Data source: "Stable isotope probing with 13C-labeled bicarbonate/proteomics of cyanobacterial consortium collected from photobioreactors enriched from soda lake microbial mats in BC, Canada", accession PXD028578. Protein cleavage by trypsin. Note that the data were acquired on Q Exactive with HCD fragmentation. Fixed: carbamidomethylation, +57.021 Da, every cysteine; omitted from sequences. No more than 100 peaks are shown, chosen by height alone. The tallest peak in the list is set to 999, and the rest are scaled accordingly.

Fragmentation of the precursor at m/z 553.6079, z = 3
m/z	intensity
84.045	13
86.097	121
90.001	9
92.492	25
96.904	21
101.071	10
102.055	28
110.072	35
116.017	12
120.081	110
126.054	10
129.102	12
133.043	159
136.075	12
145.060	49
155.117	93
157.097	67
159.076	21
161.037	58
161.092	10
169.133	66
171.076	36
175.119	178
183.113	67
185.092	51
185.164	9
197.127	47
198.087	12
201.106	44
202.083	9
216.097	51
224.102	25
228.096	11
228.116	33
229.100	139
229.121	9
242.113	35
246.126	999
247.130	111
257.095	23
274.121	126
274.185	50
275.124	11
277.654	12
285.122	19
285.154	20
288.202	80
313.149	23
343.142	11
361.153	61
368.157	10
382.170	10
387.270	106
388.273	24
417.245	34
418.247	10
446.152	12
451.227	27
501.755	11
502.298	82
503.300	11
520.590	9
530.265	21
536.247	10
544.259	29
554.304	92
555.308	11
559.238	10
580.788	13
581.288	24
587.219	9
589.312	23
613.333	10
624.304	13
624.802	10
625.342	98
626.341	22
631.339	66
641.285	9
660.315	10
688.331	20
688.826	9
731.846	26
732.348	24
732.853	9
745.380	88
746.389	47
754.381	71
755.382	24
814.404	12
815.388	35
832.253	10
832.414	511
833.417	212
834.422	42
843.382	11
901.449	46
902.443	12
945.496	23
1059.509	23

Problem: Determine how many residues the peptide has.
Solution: A total of 16 residues.

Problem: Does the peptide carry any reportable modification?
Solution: Negative.

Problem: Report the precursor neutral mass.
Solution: Computed: 1657.802 Da. Method: (m/z − 1.00728) × 3.

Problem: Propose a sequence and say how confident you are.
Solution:
  VPSGASTGTFEAHELR, 99%

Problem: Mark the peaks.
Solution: 84.045 [immonium E-H2O] | 86.097 [immonium L/I] | 102.055 [immonium E] | 110.072 [immonium H] | 120.081 [immonium F] | 169.133 [a2] | 175.119 [y1] | 197.127 [b2] | 198.087 [SGA-H2O internal] | 216.097 [SGA internal] | 224.102 [PSG-H2O internal] | 242.113 [PSG internal] | 277.654 [y4^2] | 288.202 [y2] | 313.149 [PSGA internal] | 417.245 [y3] | 418.247 [y3 13C] | 451.227 [y7^2] | 501.755 [y8^2] | 530.265 [y9^2] | 580.788 [y10^2] | 624.304 [y11^2] | 624.802 [y11^2 13C] | 625.342 [y5] | 626.341 [y5 13C] | 688.331 [y13^2] | 731.846 [y14^2] | 732.348 [y14^2 13C] | 732.853 [y14^2 13C2] | 754.381 [y6] | 755.382 [y6 13C] | 901.449 [y7] | 1059.509 [y9]

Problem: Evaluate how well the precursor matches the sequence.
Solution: -2.5 ppm, based on a calculated m/z of 553.6093.

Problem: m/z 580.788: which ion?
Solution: m/z: 580.788 | Ion: y10^2 | Description: the last 10 residues (TGTFEAHELR), charge 2+

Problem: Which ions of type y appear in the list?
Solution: y1, y2, y3, y4, y5, y6, y7, y8, y9, y10, y11, y13 and y14.